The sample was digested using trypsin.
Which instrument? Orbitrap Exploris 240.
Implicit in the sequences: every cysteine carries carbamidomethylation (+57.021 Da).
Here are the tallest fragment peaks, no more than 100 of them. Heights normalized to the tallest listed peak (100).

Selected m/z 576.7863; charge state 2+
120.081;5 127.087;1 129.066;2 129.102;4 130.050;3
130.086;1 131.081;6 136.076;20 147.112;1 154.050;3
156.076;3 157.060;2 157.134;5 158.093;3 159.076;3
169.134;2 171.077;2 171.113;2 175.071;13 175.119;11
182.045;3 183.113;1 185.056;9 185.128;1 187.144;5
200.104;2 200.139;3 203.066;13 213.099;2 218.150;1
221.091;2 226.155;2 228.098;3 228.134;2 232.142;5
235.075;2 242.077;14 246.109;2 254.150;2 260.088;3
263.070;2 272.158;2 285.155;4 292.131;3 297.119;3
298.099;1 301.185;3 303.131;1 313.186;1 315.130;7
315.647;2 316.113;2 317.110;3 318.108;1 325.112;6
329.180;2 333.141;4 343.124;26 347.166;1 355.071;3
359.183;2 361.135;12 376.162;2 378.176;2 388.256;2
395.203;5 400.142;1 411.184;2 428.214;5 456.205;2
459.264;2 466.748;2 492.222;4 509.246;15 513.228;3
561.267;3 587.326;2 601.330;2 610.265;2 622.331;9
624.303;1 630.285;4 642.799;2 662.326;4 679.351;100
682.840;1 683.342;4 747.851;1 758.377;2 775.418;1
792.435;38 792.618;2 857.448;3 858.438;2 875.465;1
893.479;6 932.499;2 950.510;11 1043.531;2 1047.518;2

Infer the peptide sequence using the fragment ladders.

Given a precursor m/z of 576.7863 and a charge of 2+, the neutral mass equals 1151.558 Da.

y ions read from the C-terminal end; the starting point is water plus a proton (19.018):
y1 175.119: +156.101 = R
y2 232.142: +57.023 = G
y3 395.203: +163.061 = Y
y4 509.246: +114.043 = N
y5 622.331: +113.085 = L/I
y6 679.351: +57.020 = G
y7 792.435: +113.084 = L/I
y8 893.479: +101.044 = T
y9 950.510: +57.031 = G
Subtract the last y ion from the whole peptide (MH+): 202.06 = a gap, perhaps D + S

b ions read from the N-terminal end; the starting point is a proton (1.007):
b2 203.066: +202.059 = a gap, perhaps A + M, or D + S
b3 260.088: +57.022 = G
b4 361.135: +101.047 = T

The steps fix [gap 202.059]GTLGLNYGR, where a mass stands for residues that they leave open. L is written for L/I.

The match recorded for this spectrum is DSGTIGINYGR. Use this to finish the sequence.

DS accounts for the 202.059 gap (calc. 202.059).
Peptide mass: 1151.557 Da (calculated).

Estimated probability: 0.99
Peak annotations:
mz,ion
679.351,y6
792.435,y7
343.124,b4-H2O
136.076,imm Y
509.246,y4
242.077,b3-H2O
203.066,b2
175.071,a2
361.135,b4
175.119,y1
950.510,y9
622.331,y5
185.056,b2-H2O
893.479,y8
131.081,internal GT-CO
232.142,y2
395.203,y3
333.141,a4
285.155,internal GIN
662.326,y6-NH3
492.222,y4-NH3
260.088,b3
159.076,internal GT
158.093,y1-NH3
200.139,internal IN-CO
513.228,b6-H2O
228.098,internal SGT-H2O
932.499,y9-H2O
456.205,b5-H2O
466.748,y9-H2O 2+
228.134,internal IN
246.109,internal SGT
171.113,internal IG
221.091,internal YG
378.176,y3-NH3
329.180,internal GTIG
875.465,y8-H2O